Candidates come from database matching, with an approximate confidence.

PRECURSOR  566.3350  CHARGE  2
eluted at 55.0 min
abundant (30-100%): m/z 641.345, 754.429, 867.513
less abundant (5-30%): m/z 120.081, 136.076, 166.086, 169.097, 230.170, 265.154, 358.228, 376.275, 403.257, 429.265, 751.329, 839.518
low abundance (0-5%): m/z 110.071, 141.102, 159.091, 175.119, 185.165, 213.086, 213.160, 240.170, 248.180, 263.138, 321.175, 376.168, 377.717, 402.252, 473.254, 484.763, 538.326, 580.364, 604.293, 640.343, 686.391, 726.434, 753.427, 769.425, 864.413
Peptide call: (tmt)-QAPDLIVF (almost certain)
Molecular formula: C51[13C]4H87N10[15N]O14 | Theoretical neutral mass: 1130.6539 Da | Precursor error: +1.4 ppm | Backbone bonds with an ion: 6 of 7 | From protein: histidine kinase (DQK91_14225, A0A6P1ZHX9) | Organism: Oceanidesulfovibrio marinus | Peptide ends: one end was not made by the enzyme | Stretches of unproven order: P3-D4
Peak assignments: 120.08: imm. F | 141.10: AP-CO internal | 166.09: y1 | 169.10: AP internal | 185.17: IV-CO internal | 213.09: PD internal | 213.16: IV internal | 230.17: cleaved tag | 265.15: y2 | 358.23: b1 | 429.27: b2 | 538.33: PDLIV internal | 641.35: b4 | 726.43: a5 | 754.43: b5 | 839.52: a6 | 867.51: b6

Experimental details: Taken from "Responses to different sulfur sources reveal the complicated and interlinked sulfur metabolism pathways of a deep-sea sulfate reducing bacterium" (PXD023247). Sample source (organism): Oceanidesulfovibrio marinus. Experimental condition: run type: fraction series; strain: CS1; material: cells. The proteins had been digested by trypsin. Measured on Q Exactive Plus (HCD).